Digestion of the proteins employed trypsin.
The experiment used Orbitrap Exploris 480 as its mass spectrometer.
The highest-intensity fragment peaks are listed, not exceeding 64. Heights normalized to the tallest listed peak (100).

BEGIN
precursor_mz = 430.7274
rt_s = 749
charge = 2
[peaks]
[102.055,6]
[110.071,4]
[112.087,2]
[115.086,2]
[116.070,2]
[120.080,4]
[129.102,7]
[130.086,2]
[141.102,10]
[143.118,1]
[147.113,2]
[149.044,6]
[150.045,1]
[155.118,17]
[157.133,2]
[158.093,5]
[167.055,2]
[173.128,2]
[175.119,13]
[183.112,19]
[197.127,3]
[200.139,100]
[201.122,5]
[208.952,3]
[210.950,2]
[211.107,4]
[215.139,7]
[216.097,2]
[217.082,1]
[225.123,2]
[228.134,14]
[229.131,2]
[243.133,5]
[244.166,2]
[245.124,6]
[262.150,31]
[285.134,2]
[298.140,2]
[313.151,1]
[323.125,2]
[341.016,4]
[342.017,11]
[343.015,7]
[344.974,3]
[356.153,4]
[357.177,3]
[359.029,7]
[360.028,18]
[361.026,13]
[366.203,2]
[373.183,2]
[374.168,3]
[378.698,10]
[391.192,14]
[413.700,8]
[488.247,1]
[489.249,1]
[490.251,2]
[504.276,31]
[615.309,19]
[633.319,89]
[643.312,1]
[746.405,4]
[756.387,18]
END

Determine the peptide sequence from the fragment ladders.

A neutral mass of 859.440 Da follows from the precursor at m/z 430.7274 with charge 2+.

y-ion series, C-terminus onward, starting at 19.018 (water plus a proton):
y1 175.119: +156.101 = R
y2 262.150: +87.031 = S
y3 391.192: +129.042 = E
y4 504.276: +113.084 = L/I
y5 633.319: +129.043 = E
y6 746.405: +113.086 = L/I
From the final y ion to the whole peptide (MH+): 114.04 = N

The b series is read from the N-terminus and starts from a proton (1.007):
b2 228.134: +227.127 = a gap (could be A + R, or L/I + N, or Q + V, in either order)
b3 357.177: +129.043 = E

The matched sequence, NIEIESR, has a theoretical mass of 859.440 Da. The mass differences alone cannot distinguish L from I.

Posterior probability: 99%
Explained peaks:
102.055	imm(E)
112.087	imm(R-NH3)
158.093	y(1)-NH3
175.119	y(1)
200.139	a(2)
211.107	b(2)-NH3
215.139	int IE-CO
217.082	int ES
225.123	int IE-H2O
228.134	b(2)
243.133	int IE
245.124	y(2)-NH3
262.150	y(2)
357.177	b(3)
373.183	y(3)-H2O
374.168	y(3)-NH3
391.192	y(3)
504.276	y(4)
615.309	y(5)-H2O
633.319	y(5)
746.405	y(6)